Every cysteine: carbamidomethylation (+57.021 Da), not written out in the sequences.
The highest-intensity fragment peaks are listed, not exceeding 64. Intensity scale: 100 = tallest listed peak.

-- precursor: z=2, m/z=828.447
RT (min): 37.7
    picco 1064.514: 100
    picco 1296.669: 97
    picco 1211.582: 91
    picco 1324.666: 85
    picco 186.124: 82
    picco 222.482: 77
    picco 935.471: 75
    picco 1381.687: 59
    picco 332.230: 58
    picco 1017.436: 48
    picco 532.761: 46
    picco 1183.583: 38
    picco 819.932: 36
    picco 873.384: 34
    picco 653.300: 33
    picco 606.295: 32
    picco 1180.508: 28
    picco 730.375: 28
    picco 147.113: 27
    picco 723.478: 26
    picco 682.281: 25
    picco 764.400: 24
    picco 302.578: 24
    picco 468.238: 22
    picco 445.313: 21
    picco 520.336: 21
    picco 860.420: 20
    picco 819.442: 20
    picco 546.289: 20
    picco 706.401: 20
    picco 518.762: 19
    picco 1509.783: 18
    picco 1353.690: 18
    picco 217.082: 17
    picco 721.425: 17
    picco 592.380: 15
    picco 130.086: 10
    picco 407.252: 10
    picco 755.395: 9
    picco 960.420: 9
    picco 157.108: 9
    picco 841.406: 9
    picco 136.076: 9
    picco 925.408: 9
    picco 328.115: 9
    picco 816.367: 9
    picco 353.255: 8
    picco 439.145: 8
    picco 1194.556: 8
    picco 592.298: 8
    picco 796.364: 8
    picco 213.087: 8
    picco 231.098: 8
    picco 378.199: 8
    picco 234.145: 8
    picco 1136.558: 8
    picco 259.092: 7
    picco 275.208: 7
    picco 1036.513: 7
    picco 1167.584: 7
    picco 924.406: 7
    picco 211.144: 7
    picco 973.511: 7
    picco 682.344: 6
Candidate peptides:
1) RHIIGENDEFIGKK (prob. 0.99)
Modified residues: none | Matched intensity: 65% | Backbone bonds with an ion: 9 of 13 | Source protein: Triosephosphate isomerase, chloroplastic (KK1_010253, A0A151TVE0) | Location: 153-166 | Protein's organism: Cajanus cajan | Precursor neutral mass: 1654.879 Da
Annotation:
    picco 1064.514: 100 <b(9)+>
    picco 1296.669: 97 <a(11)+>
    picco 1211.582: 91 <b(10)+>
    picco 1324.666: 85 <b(11)+>
    picco 186.124: 82 <internal GK>
    picco 222.482: 77 <unassigned>
    picco 935.471: 75 <b(8)+>
    picco 1381.687: 59 <b(12)+>
    picco 332.230: 58 <y(3)+>
    picco 1017.436: 48 <unassigned>
    picco 532.761: 46 <b(9)++>
    picco 1183.583: 38 <a(10)+>
    picco 819.932: 36 <parent-NH3++>
    picco 873.384: 34 <unassigned>
    picco 653.300: 33 <unassigned>
    picco 606.295: 32 <b(10)++>
    picco 1180.508: 28 <unassigned>
    picco 730.375: 28 <unassigned>
    picco 147.113: 27 <y(1)+>
    picco 723.478: 26 <unassigned>
    picco 682.281: 25 <unassigned>
    picco 764.400: 24 <unassigned>
    picco 302.578: 24 <unassigned>
    picco 468.238: 22 <b(8)++>
    picco 445.313: 21 <y(4)+>
    picco 520.336: 21 <b(4)+>
    picco 860.420: 20 <unassigned>
    picco 819.442: 20 <parent-H2O++>
    picco 546.289: 20 <unassigned>
    picco 706.401: 20 <b(6)+>
    picco 518.762: 19 <unassigned>
    picco 1509.783: 18 <b(13)+>
    picco 1353.690: 18 <a(12)+>
    picco 217.082: 17 <unassigned>
    picco 721.425: 17 <y(6)+>
    picco 592.380: 15 <y(5)+>
    picco 130.086: 10 <y(1)-NH3+>
    picco 407.252: 10 <b(3)+>
    picco 755.395: 9 <b(13)++>
    picco 960.420: 9 <unassigned>
    picco 157.108: 9 <unassigned>
    picco 841.406: 9 <unassigned>
    picco 136.076: 9 <unassigned>
    picco 925.408: 9 <unassigned>
    picco 328.115: 9 <unassigned>
    picco 816.367: 9 <unassigned>
    picco 353.255: 8 <unassigned>
    picco 439.145: 8 <unassigned>
    picco 1194.556: 8 <b(10)-NH3+>
    picco 592.298: 8 <unassigned>
    picco 796.364: 8 <unassigned>
    picco 213.087: 8 <unassigned>
    picco 231.098: 8 <unassigned>
    picco 378.199: 8 <unassigned>
    picco 234.145: 8 <unassigned>
    picco 1136.558: 8 <y(10)+>
    picco 259.092: 7 <unassigned>
    picco 275.208: 7 <y(2)+>
    picco 1036.513: 7 <a(9)+>
    picco 1167.584: 7 <unassigned>
    picco 924.406: 7 <unassigned>
    picco 211.144: 7 <unassigned>
    picco 973.511: 7 <unassigned>
    picco 682.344: 6 <b(12)-H2O++>

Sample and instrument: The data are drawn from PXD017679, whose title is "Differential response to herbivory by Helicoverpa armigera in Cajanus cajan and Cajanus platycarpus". Organism(s): Cajanus cajan. Experimental condition: material: leaf. Enzymatic digestion was performed using trypsin. Source instrument: Q Exactive HF.